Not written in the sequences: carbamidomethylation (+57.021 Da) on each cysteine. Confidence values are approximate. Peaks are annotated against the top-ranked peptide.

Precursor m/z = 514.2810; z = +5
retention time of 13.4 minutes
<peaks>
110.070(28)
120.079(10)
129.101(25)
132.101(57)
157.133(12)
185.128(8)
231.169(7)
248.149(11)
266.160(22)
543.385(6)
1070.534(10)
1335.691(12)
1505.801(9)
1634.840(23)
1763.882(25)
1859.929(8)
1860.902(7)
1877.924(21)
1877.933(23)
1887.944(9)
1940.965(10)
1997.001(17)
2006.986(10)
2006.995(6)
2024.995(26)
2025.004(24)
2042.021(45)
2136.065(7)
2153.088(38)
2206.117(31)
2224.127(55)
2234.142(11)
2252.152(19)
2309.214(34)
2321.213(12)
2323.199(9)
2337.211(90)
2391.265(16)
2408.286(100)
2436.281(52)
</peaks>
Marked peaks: 132.101 = y1, 231.169 = y2, 543.385 = y5, 266.160 = b2, 1335.691 = b11, 1505.801 = b13, 1634.840 = b14, 1763.882 = b15, 1877.924 = b16, 2024.995 = b17, 2153.088 = b18, 2224.127 = b19, 2337.211 = b20, 2436.281 = b21, 248.149 = b2-H2O, 1859.929 = b16-H2O, 1860.902 = b16-NH3, 2006.986 = b17-H2O, 2136.065 = b18-NH3, 2206.117 = b19-H2O, 1997.001 = a17, 2309.214 = a20, 2408.286 = a21, 157.133 = internal AL-CO, 185.128 = internal AL, 110.070 = immonium H, 120.079 = immonium F
Sequence: HKSEVAHRFKDLGEENFKALVL
ID confidence: very high, 99%
Intensity explained: 77%
Backbone bonds with an ion: 11 of 21
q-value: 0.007
Source protein: Albumin (ALB, P02768)
Position in protein: 27-48
Measured neutral mass: 2566.369 Da
Residues the ladder does not order: H1-K2, S3-D11, L12-G13

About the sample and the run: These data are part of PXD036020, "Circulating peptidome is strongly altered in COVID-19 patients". In terms of species, the sample is from Homo sapiens. Untargeted peptidomics of human citrate plasma to examine how circulating peptides change with SARS-CoV-2 infection and COVID-19 severity. Plasma from severe and mildly symptomatic hospitalised COVID-19 patients was compared with SARS-CoV-2 negative controls. Plasma peptides enriched on QAE Sephadex A-25 anion exchange resin, eluted with 0.5% formic acid, heat-desorbed at 60 °C, C18 SPE desalted; reversed-phase C18 LC-MS/MS in positive ion mode. Sample conditions: material: citrate plasma; extract: peptides (anion exchange enrichment, C18 SPE); clinical group: SARS-CoV-2 negative control. The samples were not digested with a protease. Mass spectrometer used: Q Exactive Plus.